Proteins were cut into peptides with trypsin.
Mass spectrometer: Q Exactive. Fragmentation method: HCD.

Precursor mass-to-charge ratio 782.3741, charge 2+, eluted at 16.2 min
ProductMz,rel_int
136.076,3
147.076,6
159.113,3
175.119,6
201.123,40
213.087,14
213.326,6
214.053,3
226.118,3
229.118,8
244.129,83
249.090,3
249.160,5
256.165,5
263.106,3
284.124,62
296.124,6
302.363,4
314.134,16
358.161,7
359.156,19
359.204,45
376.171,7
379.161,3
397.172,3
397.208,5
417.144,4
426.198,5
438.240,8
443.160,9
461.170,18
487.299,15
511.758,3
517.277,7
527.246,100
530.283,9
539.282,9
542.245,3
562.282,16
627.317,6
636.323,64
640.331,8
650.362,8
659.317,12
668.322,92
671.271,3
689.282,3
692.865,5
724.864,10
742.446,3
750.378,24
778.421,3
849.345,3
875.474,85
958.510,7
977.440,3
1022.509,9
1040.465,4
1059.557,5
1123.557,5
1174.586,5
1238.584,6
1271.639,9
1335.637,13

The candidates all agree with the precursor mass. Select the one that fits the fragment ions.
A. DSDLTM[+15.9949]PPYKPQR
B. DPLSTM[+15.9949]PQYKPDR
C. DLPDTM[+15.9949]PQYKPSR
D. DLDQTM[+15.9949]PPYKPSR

Selected: C, DLPDTM[+15.9949]PQYKPSR.

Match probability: 0.90
Annotation:
- y(11)++, 668.322
- y(7), 875.474
- y(11)-CH4SO++, 636.323
- y(3), 359.204
- a(2), 201.123
- parent-CH4SO++, 750.378
- internal-PDTM[+15.9949], 461.170
- internal-PDT, 314.134
- y(9)++, 562.282
- y(4), 487.299
- internal-PD, 213.087
- y(11), 1335.637
- y(11)-H2O++, 659.317
- y(12)++, 724.864
- y(11)-CH4SO, 1271.639
- y(8), 1022.509
- y(9)-CH4SO++, 530.283
- y(7)++, 438.240
- b(2), 229.118
- y(5), 650.362
- y(8)-CH4SO, 958.510
- internal-PQYK, 517.277
- y(1), 175.119
- y(10), 1238.584
- internal-PDT-H2O, 296.124
- y(9)-CH4SO, 1059.557
- y(9), 1123.557
- y(12)-CH4SO++, 692.865
- y(10)-CH4SO, 1174.586
- Imm-Y, 136.076
- b(6)-H2O, 671.271
- internal-TM[+15.9949], 249.090
- internal-PQ, 226.118
- b(6), 689.282
- y(8)++, 511.758
- b(5), 542.245
- y(6), 778.421